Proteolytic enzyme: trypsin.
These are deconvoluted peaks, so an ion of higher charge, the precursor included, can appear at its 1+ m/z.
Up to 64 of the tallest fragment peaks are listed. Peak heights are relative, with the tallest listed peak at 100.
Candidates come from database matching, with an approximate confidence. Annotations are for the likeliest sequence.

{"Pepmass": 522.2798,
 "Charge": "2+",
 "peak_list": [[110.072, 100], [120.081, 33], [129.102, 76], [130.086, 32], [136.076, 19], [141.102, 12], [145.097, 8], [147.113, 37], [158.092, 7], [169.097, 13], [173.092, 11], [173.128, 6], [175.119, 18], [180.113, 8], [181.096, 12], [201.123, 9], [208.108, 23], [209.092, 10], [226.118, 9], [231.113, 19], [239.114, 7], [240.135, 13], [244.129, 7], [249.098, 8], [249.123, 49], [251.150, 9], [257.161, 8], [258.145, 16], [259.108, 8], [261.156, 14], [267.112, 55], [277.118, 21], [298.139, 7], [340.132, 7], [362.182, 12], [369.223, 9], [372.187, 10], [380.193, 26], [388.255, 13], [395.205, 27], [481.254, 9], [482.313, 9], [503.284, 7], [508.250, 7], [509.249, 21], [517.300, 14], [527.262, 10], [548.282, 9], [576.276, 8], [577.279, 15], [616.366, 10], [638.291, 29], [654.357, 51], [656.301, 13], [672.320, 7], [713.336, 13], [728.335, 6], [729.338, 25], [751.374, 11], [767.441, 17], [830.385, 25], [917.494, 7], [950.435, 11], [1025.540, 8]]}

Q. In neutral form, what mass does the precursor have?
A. Using (m/z − 1.00728) × 2, the mass is 1042.545 Da.

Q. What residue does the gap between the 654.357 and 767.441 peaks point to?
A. Between the peaks lies a gap of 113.084, matching leucine or isoleucine (L/I), for which the residue mass is 113.084.

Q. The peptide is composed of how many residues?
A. It contains 8 residues.

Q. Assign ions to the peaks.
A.
147.113: y(1) +K
388.255: y(3) +IQ
517.300: y(4) +E
654.357: y(5) +H
767.441: y(6) +I
277.118: b(2) +EF
527.262: b(4) +IH
656.301: b(5) +E
129.102: y(1)-H2O
130.086: y(1)-NH3
257.161: y(2)-H2O
258.145: y(2)-NH3
259.108: b(2)-H2O
509.249: b(4)-H2O
638.291: b(5)-H2O
751.374: b(6)-H2O
249.123: a(2)
251.150: IH internal
362.182: IHE-H2O internal
380.193: IHE internal
508.250: HEIQ internal
110.072: H immonium
120.081: F immonium

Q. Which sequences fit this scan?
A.
1. EFIHEIQK [firm, 99%]